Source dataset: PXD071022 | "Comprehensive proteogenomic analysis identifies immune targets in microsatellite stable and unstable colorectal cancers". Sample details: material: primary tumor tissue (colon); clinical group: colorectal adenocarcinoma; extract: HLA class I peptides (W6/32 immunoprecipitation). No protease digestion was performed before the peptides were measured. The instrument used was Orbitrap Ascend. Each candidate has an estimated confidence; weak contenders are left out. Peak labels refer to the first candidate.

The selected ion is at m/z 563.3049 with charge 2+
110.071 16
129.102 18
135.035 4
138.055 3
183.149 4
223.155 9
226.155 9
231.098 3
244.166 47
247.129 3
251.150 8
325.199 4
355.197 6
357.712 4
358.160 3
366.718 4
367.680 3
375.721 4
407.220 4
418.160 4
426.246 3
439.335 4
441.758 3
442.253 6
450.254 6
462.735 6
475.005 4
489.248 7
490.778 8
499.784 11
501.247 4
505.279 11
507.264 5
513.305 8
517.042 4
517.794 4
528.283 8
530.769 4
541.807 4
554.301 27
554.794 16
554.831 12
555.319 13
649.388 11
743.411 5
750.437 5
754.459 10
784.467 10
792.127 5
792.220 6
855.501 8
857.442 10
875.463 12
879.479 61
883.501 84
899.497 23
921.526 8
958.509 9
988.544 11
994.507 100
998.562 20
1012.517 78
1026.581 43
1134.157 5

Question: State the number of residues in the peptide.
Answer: 9 residues.

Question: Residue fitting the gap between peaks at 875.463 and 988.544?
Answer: The step is 113.081; leucine or isoleucine (L/I) has residue mass 113.084 and matches it.

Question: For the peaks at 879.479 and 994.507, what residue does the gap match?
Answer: A gap of 115.028 fits aspartate (D), residue mass 115.027.

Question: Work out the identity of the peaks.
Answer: imm H at 110.071, a2 at 223.155, y2 at 247.129, b2 at 251.150, b5++ at 325.199, y3-H2O at 358.160, b6-H2O++ at 366.718, b6++ at 375.721, b8-NH3++ at 489.248, precursor-H2O++ at 554.301, precursor-NH3++ at 554.794, b5 at 649.388, b6 at 750.437, y7-H2O at 857.442, y7 at 875.463, b7 at 879.479, y8 at 988.544, b8 at 994.507

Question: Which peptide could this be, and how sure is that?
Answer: HLRNKTEDL
Confidence in the match: secure
Could also be: n/a
Likely also present: KVDGRVVEPK (2+, m/z 563.83): y2 at 244.166, b7 at 754.459, y7 at 784.467, b8 at 883.501, y8 at 899.497, y9 at 998.562